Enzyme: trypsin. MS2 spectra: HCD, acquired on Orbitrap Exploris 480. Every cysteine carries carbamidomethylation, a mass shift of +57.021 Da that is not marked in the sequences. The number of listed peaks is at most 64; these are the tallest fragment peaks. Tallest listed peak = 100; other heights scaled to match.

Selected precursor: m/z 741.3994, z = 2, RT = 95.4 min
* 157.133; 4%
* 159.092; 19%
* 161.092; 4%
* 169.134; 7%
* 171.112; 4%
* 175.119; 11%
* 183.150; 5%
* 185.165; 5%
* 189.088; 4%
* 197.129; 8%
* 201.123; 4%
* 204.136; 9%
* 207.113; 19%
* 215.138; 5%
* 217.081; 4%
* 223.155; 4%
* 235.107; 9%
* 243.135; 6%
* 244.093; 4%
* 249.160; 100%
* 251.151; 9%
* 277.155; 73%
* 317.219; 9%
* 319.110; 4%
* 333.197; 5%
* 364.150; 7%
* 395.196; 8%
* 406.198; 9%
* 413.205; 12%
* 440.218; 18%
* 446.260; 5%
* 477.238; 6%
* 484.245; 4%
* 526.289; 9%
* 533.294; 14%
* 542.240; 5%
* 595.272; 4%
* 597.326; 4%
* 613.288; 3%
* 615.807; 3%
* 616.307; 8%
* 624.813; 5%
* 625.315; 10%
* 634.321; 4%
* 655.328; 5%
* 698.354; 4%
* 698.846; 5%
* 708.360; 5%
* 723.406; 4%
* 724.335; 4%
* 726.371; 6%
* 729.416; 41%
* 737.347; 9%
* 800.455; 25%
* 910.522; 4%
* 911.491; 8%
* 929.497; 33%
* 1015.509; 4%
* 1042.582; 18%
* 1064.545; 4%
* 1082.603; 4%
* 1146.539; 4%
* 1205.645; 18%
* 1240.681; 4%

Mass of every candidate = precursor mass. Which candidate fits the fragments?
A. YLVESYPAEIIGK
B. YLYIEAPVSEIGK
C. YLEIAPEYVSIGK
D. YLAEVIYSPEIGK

B, which is YLYIEAPVSEIGK. Count the b and y ions that match: 4 for A, 11 for B, 5 for C and 6 for D.

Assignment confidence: 99%
Marked peaks:
mz,ion
169.134,PV-28 internal
171.112,IG internal
189.088,SE-28 internal
197.129,PV internal
204.136,y(2)
215.138,IE-28 internal
217.081,SE internal
243.135,IE internal
249.160,a(2)
277.155,b(2)
317.219,y(3)
406.198,YIE internal
413.205,PVSE internal
440.218,b(3)
446.260,y(4)
477.238,YIEA internal
526.289,PVSEI internal
533.294,y(5)
729.416,y(7)
800.455,y(8)
911.491,y(9)-18
929.497,y(9)
1042.582,y(10)
1205.645,y(11)